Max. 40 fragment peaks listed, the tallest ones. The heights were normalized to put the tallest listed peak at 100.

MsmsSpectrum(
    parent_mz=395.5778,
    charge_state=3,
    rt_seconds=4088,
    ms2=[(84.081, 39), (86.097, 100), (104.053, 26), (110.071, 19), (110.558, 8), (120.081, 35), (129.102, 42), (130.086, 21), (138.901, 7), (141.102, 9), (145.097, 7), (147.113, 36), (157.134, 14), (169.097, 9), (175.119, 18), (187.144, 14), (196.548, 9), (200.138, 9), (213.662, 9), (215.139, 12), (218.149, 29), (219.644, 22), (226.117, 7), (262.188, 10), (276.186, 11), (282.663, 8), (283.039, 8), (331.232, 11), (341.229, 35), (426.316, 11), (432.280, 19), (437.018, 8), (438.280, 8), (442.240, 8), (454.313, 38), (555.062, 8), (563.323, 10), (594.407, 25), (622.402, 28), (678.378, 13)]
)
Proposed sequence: ALRIPAMTIAK
Assignment confidence: very strong
PTMs: none
Calculated mass: 1183.7111 Da
Matched intensity: 73%
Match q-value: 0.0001
Neutral mass: 1183.712 Da
Fragment assignments:
- imm. L/I, 86.097
- y1-H2O, 129.102
- imm. K-NH3, 84.081
- b4, 454.313
- y1, 147.113
- b3, 341.229
- y2, 218.149
- b6, 622.402
- imm. M, 104.053
- a6, 594.407
- y1-NH3, 130.086
- y4, 432.280
- internal TI-CO, 187.144
- a2, 157.134
- internal TI, 215.139
- y3, 331.232
- b5^2, 276.186
- a4, 426.316
- y5, 563.323
- internal PA-CO, 141.102
- internal PA, 169.097
- y2-H2O, 200.138
- internal RIPA, 438.280

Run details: The material is from Sparus aurata. Sample conditions: material: liver; trial: overcrowding; time: 54 days. Protein digestion was performed with trypsin. Spectrometer: Q Exactive.